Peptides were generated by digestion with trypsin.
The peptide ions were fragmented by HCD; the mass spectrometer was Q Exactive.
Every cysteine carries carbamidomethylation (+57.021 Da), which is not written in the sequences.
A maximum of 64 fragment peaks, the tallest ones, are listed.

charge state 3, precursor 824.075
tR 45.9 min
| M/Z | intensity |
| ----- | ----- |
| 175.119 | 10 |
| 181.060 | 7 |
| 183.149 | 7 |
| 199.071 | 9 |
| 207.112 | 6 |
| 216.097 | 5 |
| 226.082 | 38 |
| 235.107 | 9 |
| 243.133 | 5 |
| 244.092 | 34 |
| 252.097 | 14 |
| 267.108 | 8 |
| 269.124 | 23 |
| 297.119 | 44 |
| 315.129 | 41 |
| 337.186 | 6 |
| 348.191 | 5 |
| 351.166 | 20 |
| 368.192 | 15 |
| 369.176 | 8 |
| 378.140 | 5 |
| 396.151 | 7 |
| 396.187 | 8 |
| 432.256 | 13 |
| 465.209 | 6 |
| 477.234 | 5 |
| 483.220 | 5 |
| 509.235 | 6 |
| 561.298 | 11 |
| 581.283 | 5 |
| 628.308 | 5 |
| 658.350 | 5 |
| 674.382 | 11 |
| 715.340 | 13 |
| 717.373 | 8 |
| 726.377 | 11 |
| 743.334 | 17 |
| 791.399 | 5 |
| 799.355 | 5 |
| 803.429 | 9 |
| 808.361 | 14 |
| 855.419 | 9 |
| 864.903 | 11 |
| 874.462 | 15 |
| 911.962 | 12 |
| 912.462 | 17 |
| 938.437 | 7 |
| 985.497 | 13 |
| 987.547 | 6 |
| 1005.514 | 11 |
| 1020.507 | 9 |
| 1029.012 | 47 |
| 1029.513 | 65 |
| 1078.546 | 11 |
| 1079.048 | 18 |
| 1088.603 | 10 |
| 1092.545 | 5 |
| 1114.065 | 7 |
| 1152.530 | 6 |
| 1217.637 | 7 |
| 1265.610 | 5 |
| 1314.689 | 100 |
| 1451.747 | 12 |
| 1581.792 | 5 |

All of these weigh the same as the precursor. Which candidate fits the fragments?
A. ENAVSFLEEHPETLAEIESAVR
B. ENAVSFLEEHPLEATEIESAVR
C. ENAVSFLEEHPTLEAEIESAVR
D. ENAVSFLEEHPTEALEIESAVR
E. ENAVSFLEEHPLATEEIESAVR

Answer: A
b and y ions matched to peaks: 20 for A, 17 for B, 18 for C, 18 for D and 17 for E.

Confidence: confident, 99%
Peaks accounted for:
1314.689  y12
1029.513  y18++ iso1
1029.012  y18++
297.119  b3-H2O
315.129  b3
226.082  b2-H2O
244.092  b2
1079.048  y19++ iso1
912.462  y16++ iso1
874.462  y8
432.256  y4
985.497  y17++
1451.747  y13
911.962  y16++
674.382  y6
726.377  y13++
1078.546  y19++
561.298  y5
175.119  y1
1088.603  y10
1020.507  y18-NH3++
803.429  y7
235.107  SF internal
855.419  y15++
717.373  y13-H2O++
396.187  b4-H2O
267.108  EH internal
1114.065  y20++
1217.637  y11
396.151  EEH internal
465.209  HPET internal
207.112  SF-CO internal
509.235  LEEH internal
987.547  y9
378.140  EEH-H2O internal
348.191  SFL internal
483.220  b5-H2O
243.133  LE internal
477.234  SFLE internal
216.097  a2